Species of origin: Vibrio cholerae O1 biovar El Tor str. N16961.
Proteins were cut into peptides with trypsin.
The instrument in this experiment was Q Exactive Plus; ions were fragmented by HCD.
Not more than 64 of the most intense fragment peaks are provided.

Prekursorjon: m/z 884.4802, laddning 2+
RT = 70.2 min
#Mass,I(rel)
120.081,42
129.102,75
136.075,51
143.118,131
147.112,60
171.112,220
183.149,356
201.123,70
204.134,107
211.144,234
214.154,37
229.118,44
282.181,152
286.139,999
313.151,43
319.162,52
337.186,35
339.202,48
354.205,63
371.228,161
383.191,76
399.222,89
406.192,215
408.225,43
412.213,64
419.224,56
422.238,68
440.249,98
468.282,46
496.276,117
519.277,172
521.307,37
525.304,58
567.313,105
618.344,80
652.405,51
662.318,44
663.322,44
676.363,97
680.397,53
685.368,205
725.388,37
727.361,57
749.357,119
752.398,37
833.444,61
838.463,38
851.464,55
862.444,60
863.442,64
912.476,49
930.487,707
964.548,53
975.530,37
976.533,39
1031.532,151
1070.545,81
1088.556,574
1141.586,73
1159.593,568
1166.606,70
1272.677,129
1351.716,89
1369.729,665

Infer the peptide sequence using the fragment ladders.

The precursor ion (m/z 884.4802, charge 2+) has a neutral mass of 1766.946 Da.

Reading from the C-terminal end, the y series starts at water plus a proton (19.018):
y1 147.112: +128.094 = K
y2 204.134: +57.022 = G
y3 319.162: +115.028 = D
y4 406.192: +87.030 = S
y5 519.277: +113.085 = L/I
y6 618.344: +99.067 = V
y? 930.487: +312.143 = an unread stretch
y? 1031.532: +101.045 = T
y? 1088.556: +57.024 = G
y? 1159.593: +71.037 = A
y? 1272.677: +113.084 = L/I
y? 1369.729: +97.052 = P
Step from the last y ion to MH+: 398.22 = an unread stretch

b ladder (N-terminus first), start = proton (1.007):
b2 171.112: +170.105 = a mass that would fit A + V, or G + L/I
b3 286.139: +115.027 = D
b4 399.222: +113.083 = L/I
b5 496.276: +97.054 = P
b7 680.397: +184.121 = a mass that would fit A + L/I
b9 838.463: +158.066 = a mass that would fit A + S, or G + T

Result: <170.105>DLPLAGT<312.143>VLSDGK, incomplete where a mass is shown. Each L may be isoleucine.

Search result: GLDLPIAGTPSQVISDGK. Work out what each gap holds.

GL accounts for the 170.105 gap (calc. 170.106).
PSQ accounts for the 312.143 gap (calc. 312.143).
Peptide mass: 1766.941 Da (calculated).

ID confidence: 99%
Labelled peaks:
- 129.10: y1-H2O
- 143.12: a2
- 147.11: y1
- 171.11: b2
- 183.15: LP-CO internal
- 201.12: IS internal
- 204.13: y2
- 211.14: LP internal
- 229.12: LD internal
- 282.18: PIA internal
- 286.14: b3
- 313.15: PSQ internal
- 319.16: y3
- 339.20: PIAG internal
- 371.23: a4
- 399.22: b4
- 406.19: y4
- 440.25: PIAGT internal
- 468.28: a5
- 496.28: b5
- 519.28: y5
- 525.30: PSQVI internal
- 618.34: y6
- 652.41: a7
- 676.36: y14-H2O²⁺
- 680.40: b7
- 685.37: y14²⁺
- 838.46: b9
- 912.48: y9-H2O
- 930.49: y9
- 1031.53: y10
- 1070.55: y11-H2O
- 1088.56: y11
- 1141.59: y12-H2O
- 1159.59: y12
- 1272.68: y13
- 1351.72: y14-H2O
- 1369.73: y14